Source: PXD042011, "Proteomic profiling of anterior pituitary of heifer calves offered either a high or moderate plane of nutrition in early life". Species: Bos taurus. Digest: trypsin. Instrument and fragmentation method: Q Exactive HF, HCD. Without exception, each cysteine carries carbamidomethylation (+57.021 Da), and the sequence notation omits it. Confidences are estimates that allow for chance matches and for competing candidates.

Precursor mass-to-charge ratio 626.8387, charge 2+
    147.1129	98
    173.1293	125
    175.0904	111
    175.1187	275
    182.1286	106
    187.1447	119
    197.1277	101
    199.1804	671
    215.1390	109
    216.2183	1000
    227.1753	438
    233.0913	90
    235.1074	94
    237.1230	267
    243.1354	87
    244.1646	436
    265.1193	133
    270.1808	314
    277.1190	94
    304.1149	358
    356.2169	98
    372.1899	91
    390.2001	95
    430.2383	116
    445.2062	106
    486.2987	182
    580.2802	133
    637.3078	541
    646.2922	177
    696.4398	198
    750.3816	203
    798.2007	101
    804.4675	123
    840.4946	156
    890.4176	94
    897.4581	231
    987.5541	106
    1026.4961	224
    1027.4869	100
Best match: LLEFIGFSGNR
ID confidence: secure, 99%
Modified residues: none | Elemental formula: C58H89N15O16 | Precursor error: +1.3 ppm | Share of listed intensity explained: 37% | Backbone bonds with an ion: 6 of 10 | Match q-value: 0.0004 | Source protein: Tetratricopeptide repeat protein 39B (TTC39B, A0A3Q1M9K0) | Protein's organism: Bos taurus | Order not shown by the fragments: F7-N10
Peak identities: 175.1187 -> y(1), 199.1804 -> a(2), 227.1753 -> b(2), 356.2169 -> b(3), 372.1899 -> LEF-H2O internal, 390.2001 -> LEF internal, 580.2802 -> y(5), 637.3078 -> y(6), 750.3816 -> y(7), 897.4581 -> y(8), 1026.4961 -> y(9)